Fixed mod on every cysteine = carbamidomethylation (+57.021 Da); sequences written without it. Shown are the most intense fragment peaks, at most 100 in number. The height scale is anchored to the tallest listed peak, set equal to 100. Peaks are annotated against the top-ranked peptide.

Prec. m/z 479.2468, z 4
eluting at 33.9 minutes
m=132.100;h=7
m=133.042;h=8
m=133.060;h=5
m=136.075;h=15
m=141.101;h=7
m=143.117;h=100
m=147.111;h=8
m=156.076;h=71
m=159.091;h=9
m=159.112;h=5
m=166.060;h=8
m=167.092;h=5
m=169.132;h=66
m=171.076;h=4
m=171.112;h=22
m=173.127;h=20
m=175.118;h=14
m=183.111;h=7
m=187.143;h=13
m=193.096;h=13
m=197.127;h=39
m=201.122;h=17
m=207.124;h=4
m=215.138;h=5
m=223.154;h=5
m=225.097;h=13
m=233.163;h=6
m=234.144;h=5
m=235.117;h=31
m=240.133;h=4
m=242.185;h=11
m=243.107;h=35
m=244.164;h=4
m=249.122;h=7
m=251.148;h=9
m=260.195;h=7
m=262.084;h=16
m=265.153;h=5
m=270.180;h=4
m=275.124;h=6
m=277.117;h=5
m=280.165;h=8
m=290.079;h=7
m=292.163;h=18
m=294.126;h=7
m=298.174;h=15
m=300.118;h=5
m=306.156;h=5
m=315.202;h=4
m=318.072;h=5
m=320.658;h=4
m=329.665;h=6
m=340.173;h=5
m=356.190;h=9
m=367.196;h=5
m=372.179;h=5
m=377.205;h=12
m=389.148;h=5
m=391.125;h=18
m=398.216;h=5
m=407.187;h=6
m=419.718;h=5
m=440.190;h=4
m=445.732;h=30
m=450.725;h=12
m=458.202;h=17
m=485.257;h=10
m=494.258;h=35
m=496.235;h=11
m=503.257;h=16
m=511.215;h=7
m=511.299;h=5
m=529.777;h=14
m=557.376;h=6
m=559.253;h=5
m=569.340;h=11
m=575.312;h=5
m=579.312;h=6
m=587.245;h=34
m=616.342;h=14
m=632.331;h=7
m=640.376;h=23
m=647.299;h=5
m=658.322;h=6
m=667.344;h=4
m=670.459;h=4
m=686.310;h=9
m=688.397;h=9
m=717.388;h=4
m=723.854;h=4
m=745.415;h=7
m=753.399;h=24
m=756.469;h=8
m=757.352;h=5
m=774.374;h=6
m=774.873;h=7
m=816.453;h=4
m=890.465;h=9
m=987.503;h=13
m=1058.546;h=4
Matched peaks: y1 156.076, y2 243.107, y3 356.190, y4 503.257, y5 616.342, y6 753.399, y6^2 377.205, y7 890.465, y7^2 445.732, y8 987.503, y8^2 494.258, y9 1058.546, y9^2 529.777, y10^2 579.312, y12^2 723.854, y13^2 774.374, b2 171.112, b7 757.352, y2-H2O 225.097, y8-H2O^2 485.257, a2 143.117, internal-PVT-H2O 280.165, internal-PVT 298.174, internal-APH 306.156, internal-CEV 389.148, internal-TCE 391.125, internal-HLF 398.216, internal-PVTC 458.202, internal-HLFL 511.299, internal-PVTCE 587.245, internal-PVTCEV 686.310, immonium C(cam) 133.042, y13^2 isotope 774.873
Proposed peptide: GLPVTCEVAPHHLFLSH, 99%
Modified residues: only the fixed ones; Formula: C87H132N24O23S; Precursor mass error: -1.9 ppm; Intensity explained: 49%; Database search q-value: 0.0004; Order not fixed by the main ion series: G1-L2, P3-V4, C6-E7

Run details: The sample originates from Homo sapiens. Sample details: strain: HepG2; material: cell lysate; genotype: stable expression of FLAG-tagged CAD; treatment: pull-down with bait FLAG-CAD; extract: anti-FLAG M2 affinity purification, on-bead tryptic digest. Cleaved with trypsin. Acquisition details: instrument Q Exactive, fragmentation HCD.